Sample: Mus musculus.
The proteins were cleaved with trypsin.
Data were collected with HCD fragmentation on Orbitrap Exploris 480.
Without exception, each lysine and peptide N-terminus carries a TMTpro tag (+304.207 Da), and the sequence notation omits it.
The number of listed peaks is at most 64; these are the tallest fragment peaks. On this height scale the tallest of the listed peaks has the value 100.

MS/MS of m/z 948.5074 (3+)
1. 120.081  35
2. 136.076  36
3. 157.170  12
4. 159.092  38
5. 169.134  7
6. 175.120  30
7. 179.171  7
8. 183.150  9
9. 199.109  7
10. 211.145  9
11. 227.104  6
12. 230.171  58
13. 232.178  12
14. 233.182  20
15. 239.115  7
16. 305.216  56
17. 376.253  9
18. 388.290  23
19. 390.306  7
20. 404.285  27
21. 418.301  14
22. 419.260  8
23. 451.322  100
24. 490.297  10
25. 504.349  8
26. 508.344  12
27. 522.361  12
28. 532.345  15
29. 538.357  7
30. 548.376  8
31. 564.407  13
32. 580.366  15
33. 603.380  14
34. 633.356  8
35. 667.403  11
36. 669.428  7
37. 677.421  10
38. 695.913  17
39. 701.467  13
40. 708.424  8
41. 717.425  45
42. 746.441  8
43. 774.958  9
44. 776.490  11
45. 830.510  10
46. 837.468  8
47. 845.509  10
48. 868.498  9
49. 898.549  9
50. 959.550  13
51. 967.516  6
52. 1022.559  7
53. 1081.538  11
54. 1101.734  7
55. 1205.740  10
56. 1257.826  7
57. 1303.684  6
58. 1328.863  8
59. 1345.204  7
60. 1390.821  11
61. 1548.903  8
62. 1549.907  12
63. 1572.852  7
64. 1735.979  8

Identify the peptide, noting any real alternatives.
- LRQYLLNQGWWDEEQEK [99%]

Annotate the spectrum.
imm Y 136.076, imm W 159.092, cleaved tag 305.216, a1 390.306, b1 418.301, y1 451.322, y2 580.366, b8++ 667.403, b9++ 695.913, y3 708.424, y4 837.468, y6 1081.538, b7 1205.740, b9 1390.821

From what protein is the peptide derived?
2-oxoisovalerate dehydrogenase subunit alpha, mitochondrial (Bckdha, P50136), residues 361 to 377.

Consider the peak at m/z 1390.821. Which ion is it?
m/z: 1390.821 | Ion: b9 | Description: the first 9 residues (LRQYLLNQG), charge 1+

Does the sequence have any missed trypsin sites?
n = 1; after R2.

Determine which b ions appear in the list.
b1, b7, b8 and b9.